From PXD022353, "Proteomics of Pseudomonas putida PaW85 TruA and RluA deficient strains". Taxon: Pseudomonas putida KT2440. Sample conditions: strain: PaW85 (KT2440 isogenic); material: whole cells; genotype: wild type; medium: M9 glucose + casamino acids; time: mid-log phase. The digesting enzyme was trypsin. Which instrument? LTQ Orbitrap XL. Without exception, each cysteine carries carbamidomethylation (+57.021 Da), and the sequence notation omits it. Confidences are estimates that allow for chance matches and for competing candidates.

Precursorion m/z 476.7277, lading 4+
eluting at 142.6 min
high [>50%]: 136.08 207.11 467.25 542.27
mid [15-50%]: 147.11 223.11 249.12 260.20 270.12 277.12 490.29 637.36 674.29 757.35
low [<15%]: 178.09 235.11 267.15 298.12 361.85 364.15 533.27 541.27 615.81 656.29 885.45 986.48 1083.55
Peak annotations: 147.11 is y1 +K | 207.11 is y3(2+) +HE | 541.27 is y5 +AG | 656.29 is y6 +D | 757.35 is y7 +T | 885.45 is y8 +K | 986.48 is y9 +T | 1083.55 is y10 +P | 542.27 is y10(2+) | 361.85 is y10(3+) | 615.81 is y11(2+) +F | 674.29 is b5 | 533.27 is y10-H2O(2+) | 223.11 is a2 | 235.11 is int SF | 249.12 is int FE-CO | 277.12 is int FE | 364.15 is int SFE | 136.08 is immonium Y
Proposed sequence: YSFEFFPTKTDAGHEK
Assignment confidence: very high
Competing matches: none close
Mods: none | Calculated mass: 1902.8788 Da | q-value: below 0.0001 | Protein: Methylenetetrahydrofolate reductase (metF, Q88D51) | Position in protein: 21-36 | Measured neutral mass: 1902.882 Da | Order not fixed by the main ion series: Y1-F5, A12-G13, H14-E15